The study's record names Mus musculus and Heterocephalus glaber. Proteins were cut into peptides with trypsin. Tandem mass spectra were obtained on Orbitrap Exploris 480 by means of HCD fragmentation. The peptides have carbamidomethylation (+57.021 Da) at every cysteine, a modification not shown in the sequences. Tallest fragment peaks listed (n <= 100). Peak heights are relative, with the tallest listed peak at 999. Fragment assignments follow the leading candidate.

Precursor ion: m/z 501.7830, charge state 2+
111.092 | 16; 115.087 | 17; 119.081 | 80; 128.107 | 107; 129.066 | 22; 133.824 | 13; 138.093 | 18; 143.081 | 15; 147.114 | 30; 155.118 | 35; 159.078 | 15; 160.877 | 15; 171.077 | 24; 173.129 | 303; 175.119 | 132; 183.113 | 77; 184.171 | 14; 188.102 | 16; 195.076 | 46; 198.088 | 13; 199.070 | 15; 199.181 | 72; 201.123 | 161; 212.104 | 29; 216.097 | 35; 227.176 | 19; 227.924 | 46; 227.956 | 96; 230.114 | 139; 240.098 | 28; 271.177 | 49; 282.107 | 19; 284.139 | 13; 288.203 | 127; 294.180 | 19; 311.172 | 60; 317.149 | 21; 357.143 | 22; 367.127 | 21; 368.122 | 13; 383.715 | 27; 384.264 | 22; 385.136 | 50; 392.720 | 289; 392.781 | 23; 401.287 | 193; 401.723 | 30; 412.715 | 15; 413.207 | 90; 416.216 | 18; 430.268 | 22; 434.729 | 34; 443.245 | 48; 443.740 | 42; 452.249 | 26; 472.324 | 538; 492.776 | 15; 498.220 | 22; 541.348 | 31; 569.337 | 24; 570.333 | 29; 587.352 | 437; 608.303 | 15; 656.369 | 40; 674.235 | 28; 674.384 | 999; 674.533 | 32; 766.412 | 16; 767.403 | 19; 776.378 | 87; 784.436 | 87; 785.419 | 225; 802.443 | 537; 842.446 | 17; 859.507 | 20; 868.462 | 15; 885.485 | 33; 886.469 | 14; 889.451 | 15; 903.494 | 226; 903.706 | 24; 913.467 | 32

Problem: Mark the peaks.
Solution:
* 175.12 = y1+
* 288.20 = y2+
* 401.29 = y3+
* 472.32 = y4+
* 587.35 = y5+
* 294.18 = y5++
* 674.38 = y6+
* 802.44 = y7+
* 401.72 = y7++
* 903.49 = y8+
* 452.25 = y8++
* 201.12 = b2+
* 416.22 = b4+
* 271.18 = y2-NH3+
* 384.26 = y3-NH3+
* 656.37 = y6-H2O+
* 784.44 = y7-H2O+
* 785.42 = y7-NH3+
* 392.72 = y7-H2O++
* 885.49 = y8-H2O+
* 886.47 = y8-NH3+
* 443.25 = y8-H2O++
* 443.74 = y8-NH3++
* 183.11 = b2-H2O+
* 311.17 = b3-H2O+
* 173.13 = a2+
* 492.78 = parent-H2O++
* 188.10 = QS-CO internal
* 198.09 = QS-H2O internal
* 199.18 = IL-CO internal
* 212.10 = TQ-H2O internal
* 216.10 = QS internal
* 227.18 = IL internal
* 230.11 = TQ internal

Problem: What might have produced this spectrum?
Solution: VTQSN[Deamidated]AILR - confident, 99%

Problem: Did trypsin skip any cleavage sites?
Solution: No, none.

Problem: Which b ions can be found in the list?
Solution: b2 and b4.

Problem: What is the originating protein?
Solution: Glutathione S-transferase Mu 3 (Gstm3, P19639, Mus musculus), residues 70 to 78; the same sequence is also encoded elsewhere (other genes: 2).